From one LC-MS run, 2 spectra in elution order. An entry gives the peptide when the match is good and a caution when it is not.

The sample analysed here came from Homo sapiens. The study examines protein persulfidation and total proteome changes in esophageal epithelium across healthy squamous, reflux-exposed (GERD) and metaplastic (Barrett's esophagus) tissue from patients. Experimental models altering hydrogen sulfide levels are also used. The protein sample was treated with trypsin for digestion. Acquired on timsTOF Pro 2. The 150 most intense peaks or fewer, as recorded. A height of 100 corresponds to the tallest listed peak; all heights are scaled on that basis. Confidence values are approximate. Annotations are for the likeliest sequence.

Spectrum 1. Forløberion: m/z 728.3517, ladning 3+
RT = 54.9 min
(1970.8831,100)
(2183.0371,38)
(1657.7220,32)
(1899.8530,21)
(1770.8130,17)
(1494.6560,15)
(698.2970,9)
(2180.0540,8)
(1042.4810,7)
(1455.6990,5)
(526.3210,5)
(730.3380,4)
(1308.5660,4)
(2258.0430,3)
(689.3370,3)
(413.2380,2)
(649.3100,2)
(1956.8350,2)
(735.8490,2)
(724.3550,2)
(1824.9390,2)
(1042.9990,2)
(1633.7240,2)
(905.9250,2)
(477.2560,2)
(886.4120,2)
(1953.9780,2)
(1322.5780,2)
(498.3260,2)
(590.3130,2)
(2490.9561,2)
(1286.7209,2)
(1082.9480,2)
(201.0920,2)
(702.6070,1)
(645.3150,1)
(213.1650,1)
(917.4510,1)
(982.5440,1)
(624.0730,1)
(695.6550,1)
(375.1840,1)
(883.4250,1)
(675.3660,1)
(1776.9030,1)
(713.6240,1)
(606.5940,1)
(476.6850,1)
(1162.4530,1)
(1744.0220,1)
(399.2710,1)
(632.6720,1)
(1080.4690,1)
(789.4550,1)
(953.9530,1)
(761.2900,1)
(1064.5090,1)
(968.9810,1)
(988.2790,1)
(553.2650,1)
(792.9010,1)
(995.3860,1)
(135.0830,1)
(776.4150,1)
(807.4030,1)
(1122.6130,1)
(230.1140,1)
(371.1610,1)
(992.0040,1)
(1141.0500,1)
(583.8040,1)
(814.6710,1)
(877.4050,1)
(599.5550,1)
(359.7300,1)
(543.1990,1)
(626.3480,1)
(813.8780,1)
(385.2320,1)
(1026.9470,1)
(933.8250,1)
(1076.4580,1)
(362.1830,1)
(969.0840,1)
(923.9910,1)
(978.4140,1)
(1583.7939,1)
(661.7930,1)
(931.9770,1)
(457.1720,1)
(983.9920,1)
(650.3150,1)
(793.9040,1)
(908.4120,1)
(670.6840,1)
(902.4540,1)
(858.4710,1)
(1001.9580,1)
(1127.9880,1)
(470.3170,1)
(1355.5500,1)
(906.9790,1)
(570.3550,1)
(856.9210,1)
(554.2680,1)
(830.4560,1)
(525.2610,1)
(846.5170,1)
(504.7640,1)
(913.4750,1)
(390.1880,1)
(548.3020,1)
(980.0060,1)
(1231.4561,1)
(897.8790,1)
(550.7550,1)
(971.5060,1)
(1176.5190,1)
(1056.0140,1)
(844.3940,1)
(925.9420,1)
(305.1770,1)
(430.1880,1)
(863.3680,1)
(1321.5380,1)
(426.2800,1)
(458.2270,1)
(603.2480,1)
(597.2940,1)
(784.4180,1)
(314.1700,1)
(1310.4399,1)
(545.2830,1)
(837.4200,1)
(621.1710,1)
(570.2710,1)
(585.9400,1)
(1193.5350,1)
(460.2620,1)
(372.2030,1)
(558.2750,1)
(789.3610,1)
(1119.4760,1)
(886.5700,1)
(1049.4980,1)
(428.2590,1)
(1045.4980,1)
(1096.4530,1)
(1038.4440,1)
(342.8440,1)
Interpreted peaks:
230.11	y5-H2O^2
305.18	y3
314.17	int LAE
413.24	b4
498.33	a5
526.32	b5
649.31	y7
650.32	y7 13C
698.30	y14^2
877.41	y17-NH3^2
1042.48	y20^2
1176.52	y12-NH3
1193.54	y12
1308.57	y13
1494.66	y15
1657.72	y16
1770.81	y17
1899.85	y18
1970.88	y19
2183.04	prec
Proposed sequence: VLAELYVSDREGSDATGDGTK
Reliability: 90%
Chemical formula: C91H147N25O37
Theoretical neutral mass: 2182.0390 Da
Error: -2.6 ppm
Intensity explained: 63%
Neutral mass: 2182.033 Da
Order taken from the database: R10-D14, A15-D18, G19-K21

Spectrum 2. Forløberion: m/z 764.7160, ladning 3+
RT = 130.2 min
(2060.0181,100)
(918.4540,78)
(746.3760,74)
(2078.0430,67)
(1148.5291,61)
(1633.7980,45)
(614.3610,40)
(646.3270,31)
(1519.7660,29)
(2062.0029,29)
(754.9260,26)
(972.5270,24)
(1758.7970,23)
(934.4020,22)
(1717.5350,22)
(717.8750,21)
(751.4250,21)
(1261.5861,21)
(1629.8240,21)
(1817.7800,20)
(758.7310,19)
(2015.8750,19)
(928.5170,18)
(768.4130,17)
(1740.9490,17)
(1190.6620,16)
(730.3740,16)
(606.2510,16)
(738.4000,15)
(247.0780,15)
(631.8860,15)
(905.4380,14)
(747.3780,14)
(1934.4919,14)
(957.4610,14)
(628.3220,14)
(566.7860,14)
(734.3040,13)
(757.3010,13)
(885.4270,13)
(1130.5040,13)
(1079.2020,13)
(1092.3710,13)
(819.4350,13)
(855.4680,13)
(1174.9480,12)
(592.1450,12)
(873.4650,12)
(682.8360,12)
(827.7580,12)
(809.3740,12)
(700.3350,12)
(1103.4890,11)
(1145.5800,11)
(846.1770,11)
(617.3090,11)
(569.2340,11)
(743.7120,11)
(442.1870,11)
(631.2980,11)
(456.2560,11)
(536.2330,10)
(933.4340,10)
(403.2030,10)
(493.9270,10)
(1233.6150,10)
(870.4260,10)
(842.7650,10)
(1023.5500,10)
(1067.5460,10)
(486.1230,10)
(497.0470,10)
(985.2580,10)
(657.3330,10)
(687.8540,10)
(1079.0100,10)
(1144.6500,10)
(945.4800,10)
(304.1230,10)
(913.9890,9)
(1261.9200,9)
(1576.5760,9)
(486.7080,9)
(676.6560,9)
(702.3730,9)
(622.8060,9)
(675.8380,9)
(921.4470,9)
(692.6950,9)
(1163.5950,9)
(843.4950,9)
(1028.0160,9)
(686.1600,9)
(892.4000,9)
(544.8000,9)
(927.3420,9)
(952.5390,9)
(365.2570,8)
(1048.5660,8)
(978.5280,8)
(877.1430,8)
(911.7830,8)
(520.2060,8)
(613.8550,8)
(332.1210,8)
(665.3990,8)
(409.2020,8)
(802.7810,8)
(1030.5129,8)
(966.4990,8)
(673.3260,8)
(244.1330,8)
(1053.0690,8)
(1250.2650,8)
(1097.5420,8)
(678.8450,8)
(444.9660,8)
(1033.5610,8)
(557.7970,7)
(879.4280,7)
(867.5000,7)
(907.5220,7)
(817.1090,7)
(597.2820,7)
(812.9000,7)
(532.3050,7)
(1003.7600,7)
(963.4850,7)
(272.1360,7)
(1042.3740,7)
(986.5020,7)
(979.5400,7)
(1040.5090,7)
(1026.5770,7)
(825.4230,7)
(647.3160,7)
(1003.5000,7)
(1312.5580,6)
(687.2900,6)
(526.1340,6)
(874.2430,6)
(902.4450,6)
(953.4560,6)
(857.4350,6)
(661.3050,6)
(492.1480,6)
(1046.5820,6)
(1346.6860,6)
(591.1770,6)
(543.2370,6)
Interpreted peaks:
272.14	y2-H2O
403.20	b4
758.73	prec-H2O^3
870.43	b9
879.43	b17-H2O^2
945.48	y17^2
966.50	b18^2
986.50	y18-NH3^2
1023.55	y19^2
1130.50	b11-H2O
1144.65	y10
1148.53	b11
1261.59	b12
1519.77	y13-H2O
1633.80	y14-NH3
Proposed sequence: M[Oxidation]VGVPAALDMM[Oxidation]LTGRSIRADR
Reliability: 45%
Other candidates: M[Oxidation]VGVPAALDM[Oxidation]MLTGRSIRADR (45%)
These differ only in where the modification sits.
Neutral mass: 2291.126 Da